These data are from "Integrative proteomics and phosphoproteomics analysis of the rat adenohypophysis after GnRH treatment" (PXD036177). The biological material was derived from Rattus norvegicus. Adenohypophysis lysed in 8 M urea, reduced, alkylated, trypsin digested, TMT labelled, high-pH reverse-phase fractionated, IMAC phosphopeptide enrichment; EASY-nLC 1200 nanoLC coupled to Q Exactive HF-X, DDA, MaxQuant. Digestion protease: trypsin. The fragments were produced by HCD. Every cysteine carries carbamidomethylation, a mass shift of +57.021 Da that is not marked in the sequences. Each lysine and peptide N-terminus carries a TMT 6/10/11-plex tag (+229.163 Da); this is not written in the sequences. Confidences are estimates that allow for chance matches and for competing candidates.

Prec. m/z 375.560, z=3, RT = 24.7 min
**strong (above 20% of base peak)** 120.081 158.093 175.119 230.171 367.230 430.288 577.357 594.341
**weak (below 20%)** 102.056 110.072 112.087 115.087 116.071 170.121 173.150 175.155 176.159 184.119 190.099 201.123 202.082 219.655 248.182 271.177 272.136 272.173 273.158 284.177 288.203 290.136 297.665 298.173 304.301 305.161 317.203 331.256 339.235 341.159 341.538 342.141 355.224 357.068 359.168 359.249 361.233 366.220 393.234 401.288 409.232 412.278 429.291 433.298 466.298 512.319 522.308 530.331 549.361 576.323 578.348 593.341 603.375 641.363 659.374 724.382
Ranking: {"HVEELLR": "99%"}
PTMs: only the fixed ones
Theoretical neutral mass: 1123.6552 Da
Explained intensity: 49%
Bond coverage: 6 of 6
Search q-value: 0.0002
Protein: Signal transducer and activator of transcription 5A (Stat5a, Q62771)
Species: Rattus norvegicus
Order taken from the database: none
Interpreted peaks:
| m/z | ion |
|---|---|
| 175.12 | y1 |
| 288.20 | y2 |
| 401.29 | y3 |
| 530.33 | y4 |
| 659.37 | y5 |
| 367.23 | b1 |
| 184.12 | b1^2 |
| 466.30 | b2 |
| 298.17 | b3^2 |
| 724.38 | b4 |
| 158.09 | y1-NH3 |
| 271.18 | y2-NH3 |
| 512.32 | y4-H2O |
| 641.36 | y5-H2O |
| 339.24 | a1 |
| 102.06 | immonium E |
| 110.07 | immonium H |
| 112.09 | immonium R-NH3 |
| 230.17 | whole tag |